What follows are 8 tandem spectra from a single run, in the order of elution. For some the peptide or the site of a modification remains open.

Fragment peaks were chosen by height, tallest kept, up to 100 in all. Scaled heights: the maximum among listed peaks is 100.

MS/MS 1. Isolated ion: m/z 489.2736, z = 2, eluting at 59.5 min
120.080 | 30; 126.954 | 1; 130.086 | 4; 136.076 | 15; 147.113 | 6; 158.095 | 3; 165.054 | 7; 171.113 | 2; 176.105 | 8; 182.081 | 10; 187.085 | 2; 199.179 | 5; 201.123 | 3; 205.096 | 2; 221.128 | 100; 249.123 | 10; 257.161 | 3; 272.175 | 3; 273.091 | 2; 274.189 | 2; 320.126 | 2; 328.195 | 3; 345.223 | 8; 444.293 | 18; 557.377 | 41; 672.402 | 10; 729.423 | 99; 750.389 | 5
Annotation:
mz,ion
274.189,y2 +VR
345.223,y3 +A
444.293,y4 +V
557.377,y5 +I
672.402,y6 +D
729.423,y7 +G
249.123,b2 +TF
158.095,y1-NH3
257.161,y2-NH3
328.195,y3-NH3
221.128,a2
171.113,int. VA
205.096,int. FG
320.126,int. FGD
120.080,Imm-F
Hits:
1. TFGDIVAVR - very high
Modifications: none
Mass error: -1.6 ppm
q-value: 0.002
Measured neutral mass: 976.533 Da

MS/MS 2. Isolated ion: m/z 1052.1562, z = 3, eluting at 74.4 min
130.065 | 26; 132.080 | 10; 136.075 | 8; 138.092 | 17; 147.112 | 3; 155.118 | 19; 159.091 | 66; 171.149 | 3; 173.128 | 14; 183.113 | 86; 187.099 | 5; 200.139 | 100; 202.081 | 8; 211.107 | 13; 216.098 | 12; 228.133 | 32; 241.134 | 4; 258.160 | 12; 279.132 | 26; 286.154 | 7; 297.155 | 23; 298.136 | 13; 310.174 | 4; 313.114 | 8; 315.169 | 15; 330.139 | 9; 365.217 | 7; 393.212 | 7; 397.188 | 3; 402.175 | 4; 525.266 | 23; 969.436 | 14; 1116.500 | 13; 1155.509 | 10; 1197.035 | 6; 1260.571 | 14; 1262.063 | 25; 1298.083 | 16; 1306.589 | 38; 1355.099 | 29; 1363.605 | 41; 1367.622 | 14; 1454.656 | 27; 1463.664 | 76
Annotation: no ion series assigned
Hits: no confident match
Measured neutral mass: 3153.447 Da

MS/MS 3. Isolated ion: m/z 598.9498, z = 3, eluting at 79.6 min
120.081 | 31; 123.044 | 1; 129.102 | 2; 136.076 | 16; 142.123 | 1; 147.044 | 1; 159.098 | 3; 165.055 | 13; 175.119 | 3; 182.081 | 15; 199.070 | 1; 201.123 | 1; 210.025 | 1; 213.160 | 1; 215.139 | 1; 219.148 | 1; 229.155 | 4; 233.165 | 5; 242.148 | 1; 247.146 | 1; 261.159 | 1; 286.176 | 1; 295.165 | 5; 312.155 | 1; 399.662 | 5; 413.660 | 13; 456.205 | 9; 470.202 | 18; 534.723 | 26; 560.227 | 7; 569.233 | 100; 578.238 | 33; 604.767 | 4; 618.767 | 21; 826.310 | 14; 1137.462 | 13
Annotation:
mz,ion
182.081,y1 +Y
295.165,y2 +I
826.310,b7
413.660,b7++
470.202,b8++ +L
534.723,b9++ +E
578.238,b10++ +S
1137.462,b10-H2O
569.233,b10-H2O++
618.767,b11-H2O++
219.148,int. VF-CO
233.165,int. FI-CO
247.146,int. VF
261.159,int. FI
286.176,int. SVV
120.081,Imm-F
136.076,Imm-Y
Hits:
1. HSHEGDYLESVVFIY - high
Modifications: none
Mass error: +0.8 ppm
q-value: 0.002
Measured neutral mass: 1793.828 Da

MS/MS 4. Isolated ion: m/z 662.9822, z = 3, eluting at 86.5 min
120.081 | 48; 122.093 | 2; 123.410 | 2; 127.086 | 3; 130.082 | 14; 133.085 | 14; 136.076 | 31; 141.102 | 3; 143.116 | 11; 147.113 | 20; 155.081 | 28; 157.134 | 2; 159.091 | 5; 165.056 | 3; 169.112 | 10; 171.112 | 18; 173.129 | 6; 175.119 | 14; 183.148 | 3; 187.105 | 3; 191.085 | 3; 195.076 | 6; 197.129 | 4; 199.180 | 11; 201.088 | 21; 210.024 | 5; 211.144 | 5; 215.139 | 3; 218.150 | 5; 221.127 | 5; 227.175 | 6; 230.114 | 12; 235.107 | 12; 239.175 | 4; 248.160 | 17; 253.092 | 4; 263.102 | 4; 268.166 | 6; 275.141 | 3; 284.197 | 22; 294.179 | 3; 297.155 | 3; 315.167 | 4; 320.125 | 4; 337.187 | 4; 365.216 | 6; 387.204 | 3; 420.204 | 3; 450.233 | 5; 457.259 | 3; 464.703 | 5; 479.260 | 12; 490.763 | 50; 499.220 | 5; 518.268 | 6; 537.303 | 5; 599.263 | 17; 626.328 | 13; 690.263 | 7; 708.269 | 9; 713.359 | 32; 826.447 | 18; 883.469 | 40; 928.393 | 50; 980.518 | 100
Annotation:
mz,ion
147.113,y1 +K
218.150,y2 +A
365.216,y3 +F
479.260,y4 +N
626.328,y5 +F
713.359,y6 +S
826.447,y7 +L
883.469,y8 +G
980.518,y9 +P
490.763,y9++
708.269,b7
690.263,b7-H2O
127.086,int. PG-CO
143.116,int. GL-CO
155.081,int. PG
171.112,int. GL
197.129,int. VP
201.088,int. AE
235.107,int. SF
268.166,int. PGL
120.081,Imm-F
Hits:
1. SM[Oxidation]MN[Deamidated]GGLAEVPGLSFNFAK - high
Modifications: oxidation on M2 and deamidation on N4
Mass error: +1.0 ppm
Measured neutral mass: 1985.925 Da

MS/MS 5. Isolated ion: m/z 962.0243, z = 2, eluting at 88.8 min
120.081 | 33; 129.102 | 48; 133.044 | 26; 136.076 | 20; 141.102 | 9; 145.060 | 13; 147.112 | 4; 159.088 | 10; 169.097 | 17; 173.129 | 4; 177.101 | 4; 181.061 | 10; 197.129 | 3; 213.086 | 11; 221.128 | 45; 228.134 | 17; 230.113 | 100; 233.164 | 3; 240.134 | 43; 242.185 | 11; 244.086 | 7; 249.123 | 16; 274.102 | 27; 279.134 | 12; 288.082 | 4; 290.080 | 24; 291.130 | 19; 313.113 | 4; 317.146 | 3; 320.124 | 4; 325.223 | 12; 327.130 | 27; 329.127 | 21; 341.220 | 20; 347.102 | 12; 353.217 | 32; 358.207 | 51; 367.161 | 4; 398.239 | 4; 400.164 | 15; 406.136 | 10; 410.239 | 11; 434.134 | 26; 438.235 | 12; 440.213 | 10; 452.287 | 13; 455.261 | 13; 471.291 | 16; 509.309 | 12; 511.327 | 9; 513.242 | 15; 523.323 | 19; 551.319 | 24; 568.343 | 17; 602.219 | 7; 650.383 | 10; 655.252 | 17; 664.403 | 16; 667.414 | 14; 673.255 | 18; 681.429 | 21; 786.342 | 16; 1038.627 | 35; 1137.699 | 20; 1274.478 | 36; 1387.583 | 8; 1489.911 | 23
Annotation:
mz,ion
230.113,y2 +PN
358.207,y3 +K
471.291,y4 +L
1038.627,y10
1137.699,y11 +V
1489.911,y15
145.060,b2 +SG
274.102,b3 +E
434.134,b4 +C[Carbamidomethyl]
602.219,b6 +PA
673.255,b7 +A
786.342,b8 +L
213.086,y2-NH3
655.252,b7-H2O
406.136,a4
228.134,int. GGI
240.134,int. PAA
329.127,int. C[Carbamidomethyl]PA
341.220,int. INL
347.102,int. GEC[Carbamidomethyl]
353.217,int. PAAL
398.239,int. GINL
400.164,int. C[Carbamidomethyl]PAA
452.287,int. PAALV
509.309,int. PAALVG
133.044,Imm-C(cam)
Hits:
1. SGEC[Carbamidomethyl]PAALVGGINLLLKPN - very high
Modifications: carbamidomethylation on C4
Mass error: +2.3 ppm
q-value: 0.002
Measured neutral mass: 1922.034 Da

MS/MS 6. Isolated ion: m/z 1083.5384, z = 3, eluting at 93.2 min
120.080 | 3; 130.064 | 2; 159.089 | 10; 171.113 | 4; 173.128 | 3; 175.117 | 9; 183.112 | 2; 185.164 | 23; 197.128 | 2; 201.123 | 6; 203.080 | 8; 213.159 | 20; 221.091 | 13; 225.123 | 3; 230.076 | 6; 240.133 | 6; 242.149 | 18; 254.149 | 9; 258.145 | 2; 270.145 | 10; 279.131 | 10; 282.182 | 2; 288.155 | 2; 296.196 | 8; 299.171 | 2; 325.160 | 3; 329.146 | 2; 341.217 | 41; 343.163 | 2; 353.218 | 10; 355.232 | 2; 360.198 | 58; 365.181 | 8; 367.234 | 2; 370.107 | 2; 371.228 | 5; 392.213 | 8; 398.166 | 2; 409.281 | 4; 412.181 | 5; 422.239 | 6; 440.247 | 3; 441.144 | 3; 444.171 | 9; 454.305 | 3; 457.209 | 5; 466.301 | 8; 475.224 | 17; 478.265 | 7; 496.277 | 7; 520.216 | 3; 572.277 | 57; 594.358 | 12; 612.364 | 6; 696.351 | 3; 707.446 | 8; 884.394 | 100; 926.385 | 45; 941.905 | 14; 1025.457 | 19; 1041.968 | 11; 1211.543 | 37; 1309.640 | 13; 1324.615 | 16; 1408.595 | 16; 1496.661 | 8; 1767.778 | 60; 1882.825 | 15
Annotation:
mz,ion
175.117,y1 +R
360.198,y3 +GQ
475.224,y4 +N[Deamidated]
572.277,y5 +P
926.385,y8 +GC[Carbamidomethyl]H
1025.457,y9 +V
1211.543,y10 +W
1324.615,y11 +I
1496.661,y13 +GD
1767.778,y16 +PSS
884.394,y16++
941.905,y17++ +D
1041.968,y19++ +SI
213.159,b2 +VL
341.217,b3 +Q
454.305,b4 +L
612.364,b6 +GT
594.358,b6-H2O
707.446,b7-H2O
185.164,a2
171.113,int. LG
173.128,int. LS-CO
183.112,int. LS-H2O
201.123,int. LS
230.076,int. DN
242.149,int. LQ
299.171,int. QLG
329.146,int. VDN
355.232,int. LQL
371.228,int. GTLV
398.166,int. PN[Deamidated]GQ
444.171,int. PSSGD
159.089,Imm-W
Hits:
1. VLQLGTLVDNLSIDPSSGDIWVGC[Carbamidomethyl]HPN[Deamidated]GQR - very high
Modifications: carbamidomethylation on C24 and deamidation on N27
Mass error: +0.1 ppm
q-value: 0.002
Measured neutral mass: 3247.593 Da

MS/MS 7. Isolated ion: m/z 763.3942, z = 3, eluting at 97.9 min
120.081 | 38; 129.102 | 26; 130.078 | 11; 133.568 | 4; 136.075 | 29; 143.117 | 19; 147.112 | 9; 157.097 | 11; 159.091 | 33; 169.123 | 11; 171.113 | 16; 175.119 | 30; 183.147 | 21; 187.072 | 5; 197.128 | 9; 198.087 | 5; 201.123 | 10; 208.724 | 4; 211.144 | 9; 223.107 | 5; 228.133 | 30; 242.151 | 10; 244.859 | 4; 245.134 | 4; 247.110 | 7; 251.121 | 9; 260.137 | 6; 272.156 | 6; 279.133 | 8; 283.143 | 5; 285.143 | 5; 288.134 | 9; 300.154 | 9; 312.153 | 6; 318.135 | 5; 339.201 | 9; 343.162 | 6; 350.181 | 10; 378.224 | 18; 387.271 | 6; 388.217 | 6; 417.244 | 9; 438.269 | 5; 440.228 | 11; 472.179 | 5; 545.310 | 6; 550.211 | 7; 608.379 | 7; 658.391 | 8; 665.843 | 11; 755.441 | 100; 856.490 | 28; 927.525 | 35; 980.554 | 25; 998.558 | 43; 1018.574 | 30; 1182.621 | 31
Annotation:
mz,ion
175.119,y1 +R
417.244,y3 +IE
545.310,y4 +Q
658.391,y5 +L
755.441,y6 +P
378.224,y6++
856.490,y7 +T
927.525,y8 +A
998.558,y9 +A
171.113,b2 +GL
272.156,b3 +T
980.554,y9-H2O
440.228,b4-H2O
143.117,a2
183.147,int. PL-CO
211.144,int. PL
242.151,int. LQ
245.134,int. LM
260.137,int. TW-CO
288.134,int. TW
339.201,int. PLQ
159.091,Imm-W
Hits:
1. GLTWLMEDTLQ[Deamidated]AATPLQIER selected as M+1 - moderate
2. GLTWLMEDTLQAATPLQIER selected as M+2 - very low
Measured neutral mass: 2287.161 Da (M+1 peak)

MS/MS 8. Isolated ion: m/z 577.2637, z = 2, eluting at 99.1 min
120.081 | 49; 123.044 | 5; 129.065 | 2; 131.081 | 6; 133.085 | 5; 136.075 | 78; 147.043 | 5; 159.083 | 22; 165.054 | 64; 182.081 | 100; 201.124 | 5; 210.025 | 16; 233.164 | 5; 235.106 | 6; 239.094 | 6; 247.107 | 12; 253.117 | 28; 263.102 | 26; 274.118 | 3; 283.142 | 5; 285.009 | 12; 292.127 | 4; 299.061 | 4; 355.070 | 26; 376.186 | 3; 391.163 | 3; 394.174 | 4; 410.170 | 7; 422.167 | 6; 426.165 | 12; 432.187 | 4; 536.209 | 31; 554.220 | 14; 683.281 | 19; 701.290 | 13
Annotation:
mz,ion
182.081,y1 +Y
253.117,y2 +A
292.127,b2 +QY
554.220,b4 +FD
701.290,b5 +F
235.106,y2-H2O
274.118,b2-H2O
422.167,b3-NH3
536.209,b4-H2O
683.281,b5-H2O
201.124,int. LS
263.102,int. FD
376.186,int. DFL
410.170,int. FDF
426.165,int. YFD
120.081,Imm-F
136.075,Imm-Y
Hits:
1. QYFDFLSAY - very high
Modifications: none
Mass error: +0.1 ppm
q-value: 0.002
Measured neutral mass: 1152.513 Da

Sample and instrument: The origin of the sample is Mus musculus. Protein digestion was performed with trypsin. Instrument used: Q Exactive.